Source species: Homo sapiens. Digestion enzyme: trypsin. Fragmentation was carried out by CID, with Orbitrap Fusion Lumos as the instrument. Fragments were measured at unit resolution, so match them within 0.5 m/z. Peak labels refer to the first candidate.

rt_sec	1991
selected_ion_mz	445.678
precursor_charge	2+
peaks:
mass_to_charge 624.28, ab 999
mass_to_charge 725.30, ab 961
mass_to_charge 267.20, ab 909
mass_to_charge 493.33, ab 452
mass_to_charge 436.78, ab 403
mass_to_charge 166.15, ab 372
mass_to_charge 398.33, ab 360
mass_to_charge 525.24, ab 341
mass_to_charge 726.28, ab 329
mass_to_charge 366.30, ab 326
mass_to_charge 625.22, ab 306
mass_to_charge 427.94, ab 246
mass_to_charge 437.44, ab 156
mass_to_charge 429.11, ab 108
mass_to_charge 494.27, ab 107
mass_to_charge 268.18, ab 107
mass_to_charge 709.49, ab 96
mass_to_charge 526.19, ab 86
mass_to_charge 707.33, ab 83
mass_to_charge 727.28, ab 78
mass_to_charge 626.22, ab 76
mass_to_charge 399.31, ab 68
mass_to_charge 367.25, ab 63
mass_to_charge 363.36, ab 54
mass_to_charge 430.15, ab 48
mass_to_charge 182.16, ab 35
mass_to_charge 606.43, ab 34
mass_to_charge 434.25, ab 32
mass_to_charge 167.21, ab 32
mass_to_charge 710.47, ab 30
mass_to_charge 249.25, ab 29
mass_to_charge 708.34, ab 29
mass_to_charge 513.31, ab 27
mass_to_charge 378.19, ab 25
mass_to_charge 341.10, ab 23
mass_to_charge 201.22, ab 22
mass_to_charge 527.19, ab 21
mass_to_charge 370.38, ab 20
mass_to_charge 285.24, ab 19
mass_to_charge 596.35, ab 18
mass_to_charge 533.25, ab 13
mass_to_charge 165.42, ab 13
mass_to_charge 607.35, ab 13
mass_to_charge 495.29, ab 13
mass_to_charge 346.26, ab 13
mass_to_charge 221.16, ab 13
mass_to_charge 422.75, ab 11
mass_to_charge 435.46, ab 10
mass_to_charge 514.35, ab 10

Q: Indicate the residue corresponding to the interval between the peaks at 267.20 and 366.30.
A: They sit 99.10 apart, and that matches valine (V) (residue mass 99.07).

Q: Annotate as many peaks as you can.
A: {"y1 +F": 166.15, "y2 +T": 267.20, "y3 +V": 366.30, "y4 +F": 513.31, "b3 +GC[+57.0215]C[+57.0215]": 378.19, "b4 +F": 525.24, "b5 +V": 624.28, "b6 +T": 725.30, "y2-H2O": 249.25, "b6-H2O": 707.33, "prec-H2O 2+": 436.78, "y3 isotope": 367.25, "y4 isotope": 514.35, "b4 isotope": 526.19, "b5 isotope": 625.22, "b6 isotope": 726.28}

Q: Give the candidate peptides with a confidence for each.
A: GC[+57.0215]C[+57.0215]FVTF
Posterior probability: 95%
Also possible: none

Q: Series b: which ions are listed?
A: b3, b4, b5 and b6.

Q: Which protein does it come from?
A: CUGBP Elav-like family member 1 (CELF1, Q92879), residues 60 to 66; number of other genes with the same peptide: 1.

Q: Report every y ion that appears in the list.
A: y1, y2, y3 and y4.